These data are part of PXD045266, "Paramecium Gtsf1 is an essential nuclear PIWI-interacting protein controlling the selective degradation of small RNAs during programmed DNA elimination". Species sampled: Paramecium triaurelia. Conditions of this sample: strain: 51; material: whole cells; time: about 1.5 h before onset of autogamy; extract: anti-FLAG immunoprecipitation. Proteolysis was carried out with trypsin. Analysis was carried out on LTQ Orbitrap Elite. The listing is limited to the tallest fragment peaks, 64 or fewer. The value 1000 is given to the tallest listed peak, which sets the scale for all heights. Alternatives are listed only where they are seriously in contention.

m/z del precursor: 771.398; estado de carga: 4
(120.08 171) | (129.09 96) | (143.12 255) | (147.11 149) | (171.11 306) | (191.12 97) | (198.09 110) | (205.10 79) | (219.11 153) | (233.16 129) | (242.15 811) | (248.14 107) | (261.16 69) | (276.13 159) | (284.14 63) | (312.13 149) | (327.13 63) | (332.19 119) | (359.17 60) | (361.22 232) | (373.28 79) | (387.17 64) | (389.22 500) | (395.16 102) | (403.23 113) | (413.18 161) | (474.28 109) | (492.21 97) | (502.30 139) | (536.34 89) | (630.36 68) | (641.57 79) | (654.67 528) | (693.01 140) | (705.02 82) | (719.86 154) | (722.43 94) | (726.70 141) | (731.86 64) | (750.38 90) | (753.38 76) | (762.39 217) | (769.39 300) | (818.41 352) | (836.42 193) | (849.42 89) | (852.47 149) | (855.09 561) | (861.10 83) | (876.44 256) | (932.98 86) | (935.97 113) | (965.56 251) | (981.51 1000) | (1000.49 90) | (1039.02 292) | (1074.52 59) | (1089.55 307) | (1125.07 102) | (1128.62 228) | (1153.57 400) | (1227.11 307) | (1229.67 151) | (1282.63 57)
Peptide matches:
1. AVAFIQFGATDPIDVVHQVTHPDNTYVK (firm, 99%)
Modified residues: none | Elemental formula: C141H212N36O42 | Calculated monoisotopic mass: 3081.5560 Da | Bonds covered: 17 of 27 | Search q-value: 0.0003 | From protein: Uncharacterized protein (PSON_ATCC_30995.1.T0090031, A0A8S1KQK5) | Residues: 1280-1307 | Residues the ladder does not order: A1-V2, D14-V15, H17-V19, T20-H21, P22-V27
Peak labels: 120.08 (immonium F); 143.12 (a2+); 147.11 (y1+); 171.11 (b2+); 191.12 (internal AF-CO); 205.10 (internal FG); 219.11 (internal AF); 242.15 (b3+); 248.14 (internal QF-CO); 276.13 (internal QF); 332.19 (internal AFI); 361.22 (a4+); 389.22 (b4+); 502.30 (b5+); 630.36 (b6+); 654.67 (y17+++); 693.01 (y18+++); 719.86 (y12++); 726.70 (y19+++); 750.38 (y20+++); 769.39 (y13++); 818.41 (y22+++); 836.42 (y7+); 861.10 (y23+++); 876.44 (y15++); 932.98 (y16++); 981.51 (y17++); 1039.02 (y18++); 1074.52 (y9+); 1089.55 (y19++); 1125.07 (y20++); 1153.57 (y21++); 1227.11 (y22++); 1282.63 (y23-NH3++)